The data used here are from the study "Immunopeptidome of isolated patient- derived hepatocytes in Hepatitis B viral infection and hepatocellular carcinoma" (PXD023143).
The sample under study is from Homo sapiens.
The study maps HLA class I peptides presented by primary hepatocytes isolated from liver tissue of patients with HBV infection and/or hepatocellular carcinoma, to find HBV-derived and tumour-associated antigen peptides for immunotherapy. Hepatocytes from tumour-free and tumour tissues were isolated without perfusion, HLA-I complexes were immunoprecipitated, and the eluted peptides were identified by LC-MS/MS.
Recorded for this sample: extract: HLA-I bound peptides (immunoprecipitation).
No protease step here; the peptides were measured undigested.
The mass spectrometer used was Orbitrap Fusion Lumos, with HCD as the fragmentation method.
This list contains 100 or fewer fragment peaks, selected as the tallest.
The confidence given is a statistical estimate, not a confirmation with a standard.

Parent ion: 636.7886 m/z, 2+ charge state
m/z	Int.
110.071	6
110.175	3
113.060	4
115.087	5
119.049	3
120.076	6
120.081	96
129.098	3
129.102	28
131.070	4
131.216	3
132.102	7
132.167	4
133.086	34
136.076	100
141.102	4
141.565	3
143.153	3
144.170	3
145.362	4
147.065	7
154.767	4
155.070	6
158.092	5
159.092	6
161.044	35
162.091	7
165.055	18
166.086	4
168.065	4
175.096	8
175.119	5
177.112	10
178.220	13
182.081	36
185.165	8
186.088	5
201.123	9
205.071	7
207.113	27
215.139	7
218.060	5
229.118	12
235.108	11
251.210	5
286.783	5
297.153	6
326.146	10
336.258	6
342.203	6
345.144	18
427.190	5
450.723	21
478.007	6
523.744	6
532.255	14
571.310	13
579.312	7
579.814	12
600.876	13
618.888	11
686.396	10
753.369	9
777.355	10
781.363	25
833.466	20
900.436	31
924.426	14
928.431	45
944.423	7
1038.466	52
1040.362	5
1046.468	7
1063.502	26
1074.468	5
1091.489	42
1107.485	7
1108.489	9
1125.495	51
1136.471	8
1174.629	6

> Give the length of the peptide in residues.
Residue count: 9.

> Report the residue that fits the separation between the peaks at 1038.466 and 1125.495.
Here the gap is 87.029, a match for serine (S) with its residue mass of 87.032.

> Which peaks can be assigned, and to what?
imm(F) = 120.081; imm(Y) = 136.076; y(1) = 182.081; a(2) = 207.113; b(2) = 235.108; y(2) = 345.144; a(6) = 753.369; y(5) = 777.355; b(6) = 781.363; a(7) = 900.436; y(6) = 924.426; b(7) = 928.431; y(7) = 1038.466; a(8) = 1063.502; b(8)-NH3 = 1074.468; b(8) = 1091.489; y(8)-H2O = 1107.485; y(8)-H2O isotope = 1108.489; y(8) = 1125.495

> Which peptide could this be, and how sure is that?
FSNFREFYY (0.99)

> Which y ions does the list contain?
y1, y2, y5, y6, y7 and y8.

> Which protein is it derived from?
Prospero homeobox protein 1 (PROX1, Q92786), residues 624 to 632 (other genes whose proteins hold it: 1).